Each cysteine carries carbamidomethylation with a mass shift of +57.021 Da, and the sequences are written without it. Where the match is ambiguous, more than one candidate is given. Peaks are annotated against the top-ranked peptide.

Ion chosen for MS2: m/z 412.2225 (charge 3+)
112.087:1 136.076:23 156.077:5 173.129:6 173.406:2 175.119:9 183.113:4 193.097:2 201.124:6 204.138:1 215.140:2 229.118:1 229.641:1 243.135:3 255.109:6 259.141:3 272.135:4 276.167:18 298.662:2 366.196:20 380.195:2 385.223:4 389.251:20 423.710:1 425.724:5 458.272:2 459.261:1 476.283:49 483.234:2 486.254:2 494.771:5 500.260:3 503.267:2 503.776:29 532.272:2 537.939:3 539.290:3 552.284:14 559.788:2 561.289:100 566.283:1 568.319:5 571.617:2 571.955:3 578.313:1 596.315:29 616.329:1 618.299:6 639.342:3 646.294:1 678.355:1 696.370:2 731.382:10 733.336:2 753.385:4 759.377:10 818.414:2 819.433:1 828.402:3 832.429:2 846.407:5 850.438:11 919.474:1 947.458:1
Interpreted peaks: immonium R-NH3 (112.087); immonium Y (136.076); y(1) (175.119); a(2) (201.124); internal LT (215.140); b(2) (229.118); y(4)-H2O 2+ (229.641); y(2)-NH3 (259.141); internal DR (272.135); y(2) (276.167); b(6) 2+ (298.662); b(7) 2+ (380.195); b(3) (385.223); y(3) (389.251); b(8) 2+ (423.710); y(8) 2+ (425.724); y(4)-H2O (458.272); y(4)-NH3 (459.261); y(4) (476.283); y(9)-H2O 2+ (494.771); y(9) 2+ (503.776); b(5) (539.290); y(10)-H2O 2+ (552.284); y(10) 2+ (561.289); a(6) (568.319); b(6)-H2O (578.313); b(6) (596.315); y(5) (639.342); y(6)-H2O (678.355); y(6) (696.370); a(7) (731.382); y(7) (753.385); b(7) (759.377); a(8) (818.414); b(8)-H2O (828.402); y(8)-H2O (832.429); b(8) (846.407); y(8) (850.438)
Peptide: LDRPGGYSLTR
Probability correct: 99%
Formula: C53H87N17O17; Bonds covered: 10 of 10; Neutral mass: 1233.646 Da; Specificity: one end was not made by the enzyme; Order taken from the database: none

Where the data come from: The sample was obtained from Ferrimicrobium acidiphilum DSM 19497. Recorded for this sample: strain: DSM 19497; material: cells. The proteins had been digested by trypsin. Mass spectrometer: Orbitrap Fusion. Fragmentation method: HCD.